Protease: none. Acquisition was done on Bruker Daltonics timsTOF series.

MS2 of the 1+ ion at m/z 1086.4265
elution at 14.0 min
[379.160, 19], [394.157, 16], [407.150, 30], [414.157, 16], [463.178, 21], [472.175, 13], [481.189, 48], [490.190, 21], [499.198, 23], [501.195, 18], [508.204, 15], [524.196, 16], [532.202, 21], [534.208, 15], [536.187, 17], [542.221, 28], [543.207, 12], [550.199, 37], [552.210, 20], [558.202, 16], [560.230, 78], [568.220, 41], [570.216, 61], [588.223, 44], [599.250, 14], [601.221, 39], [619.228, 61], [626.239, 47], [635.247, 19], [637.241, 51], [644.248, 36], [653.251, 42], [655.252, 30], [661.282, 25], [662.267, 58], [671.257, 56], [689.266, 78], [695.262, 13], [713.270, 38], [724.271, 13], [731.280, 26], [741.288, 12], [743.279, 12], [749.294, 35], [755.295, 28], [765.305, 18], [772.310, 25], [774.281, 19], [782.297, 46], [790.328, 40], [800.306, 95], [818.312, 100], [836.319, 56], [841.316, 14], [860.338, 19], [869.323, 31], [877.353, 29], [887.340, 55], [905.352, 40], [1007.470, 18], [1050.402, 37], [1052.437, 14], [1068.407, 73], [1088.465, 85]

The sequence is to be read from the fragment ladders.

Precursor m/z = 1086.4265, charge = 1+, neutral mass = 1085.419 Da.

Start at 19.018 (water plus a proton) and follow the y series from the C-terminus:
y? 499.198: +480.180 = an unresolved gap
y? 662.267: +163.069 = Y
y? 749.294: +87.027 = S
y? 836.319: +87.025 = S
Last y ion to whole peptide (MH+): 250.11 = tentatively S + Y, order unknown

b ladder as read from the N-terminus, with a proton (1.007) as the base:
b? 588.223: +587.216 = an unresolved gap
b? 689.266: +101.043 = T
b? 818.312: +129.046 = E
b? 905.352: +87.040 = S
What is left from the last b ion to MH+ less water: 163.06 = Y

The steps fix {250.11}SSYTESY, where a mass stands for residues that they leave open.

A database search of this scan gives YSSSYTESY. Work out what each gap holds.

Gap 250.11 -> YS (250.095)
The whole peptide comes to 1085.419 Da, against 1085.419 measured.

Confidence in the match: 0.99
Peak identities: 394.157 -> internal-YTE, 407.150 -> b4-H2O, 481.189 -> y4-H2O, 499.198 -> y4, 560.230 -> a5, 570.216 -> b5-H2O, 588.223 -> b5, 644.248 -> y5-H2O, 661.282 -> a6, 662.267 -> y5, 671.257 -> b6-H2O, 689.266 -> b6, 731.280 -> y6-H2O, 749.294 -> y6, 790.328 -> a7, 800.306 -> b7-H2O, 818.312 -> b7, 836.319 -> y7, 877.353 -> a8, 887.340 -> b8-H2O, 905.352 -> b8, 1068.407 -> p-H2O